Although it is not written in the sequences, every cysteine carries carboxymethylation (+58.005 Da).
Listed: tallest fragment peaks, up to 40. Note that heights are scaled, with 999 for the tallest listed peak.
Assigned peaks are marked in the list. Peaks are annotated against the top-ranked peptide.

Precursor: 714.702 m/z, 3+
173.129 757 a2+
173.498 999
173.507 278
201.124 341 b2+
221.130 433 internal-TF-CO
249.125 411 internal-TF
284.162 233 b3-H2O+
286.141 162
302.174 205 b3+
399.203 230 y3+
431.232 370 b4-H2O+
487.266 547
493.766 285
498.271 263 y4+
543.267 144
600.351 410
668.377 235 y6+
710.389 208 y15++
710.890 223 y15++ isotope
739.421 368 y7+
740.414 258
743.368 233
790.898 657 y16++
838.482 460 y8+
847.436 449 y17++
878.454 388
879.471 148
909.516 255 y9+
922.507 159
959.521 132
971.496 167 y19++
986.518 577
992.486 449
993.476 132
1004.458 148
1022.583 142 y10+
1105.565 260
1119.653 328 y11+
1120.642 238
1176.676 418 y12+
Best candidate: SITFLCGDAGPLAVAAVVHDK - 0.99
Mods: only the fixed ones | Molecular formula: C95H152N24O30S | Monoisotopic mass: 2141.0827 Da | Bonds covered: 14 of 20 | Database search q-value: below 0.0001 | Measured neutral mass: 2141.084 Da

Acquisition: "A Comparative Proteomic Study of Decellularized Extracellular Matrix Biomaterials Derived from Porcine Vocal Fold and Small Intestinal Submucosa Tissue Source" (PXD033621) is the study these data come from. The sample is from Sus scrofa. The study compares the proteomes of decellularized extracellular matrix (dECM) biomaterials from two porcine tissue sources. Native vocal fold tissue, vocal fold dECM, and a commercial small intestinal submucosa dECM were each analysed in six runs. Sample conditions: material: vocal fold; treatment: native (not decellularized). Cleaved with trypsin. What were the spectra measured on? Orbitrap Fusion.